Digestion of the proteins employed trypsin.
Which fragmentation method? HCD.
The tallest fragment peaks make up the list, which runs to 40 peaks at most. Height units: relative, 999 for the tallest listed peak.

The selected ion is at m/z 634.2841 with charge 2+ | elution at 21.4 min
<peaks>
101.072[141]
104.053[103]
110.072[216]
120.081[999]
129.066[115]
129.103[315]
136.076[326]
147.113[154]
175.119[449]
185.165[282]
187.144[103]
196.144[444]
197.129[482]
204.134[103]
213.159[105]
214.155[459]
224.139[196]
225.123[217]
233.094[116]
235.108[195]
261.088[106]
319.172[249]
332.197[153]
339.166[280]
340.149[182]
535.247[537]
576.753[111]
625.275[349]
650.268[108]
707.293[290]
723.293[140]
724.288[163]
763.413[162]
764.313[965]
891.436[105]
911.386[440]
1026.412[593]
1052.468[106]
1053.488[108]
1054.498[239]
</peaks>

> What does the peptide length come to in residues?
It contains 12 residues.

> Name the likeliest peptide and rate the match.
QLDFGGDSEGSR
Confidence in the match: confident, 99%

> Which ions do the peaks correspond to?
175.119 is y1; 319.172 is y3; 535.247 is y5; 650.268 is y6; 707.293 is y7; 764.313 is y8; 911.386 is y9; 1026.412 is y10; 224.139 is b2-H2O; 225.123 is b2-NH3; 339.166 is b3-H2O; 340.149 is b3-NH3; 101.072 is a1; 214.155 is a2; 625.275 is precursor-H2O 2+; 120.081 is F immonium

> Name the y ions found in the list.
y1, y3, y5, y6, y7, y8, y9 and y10.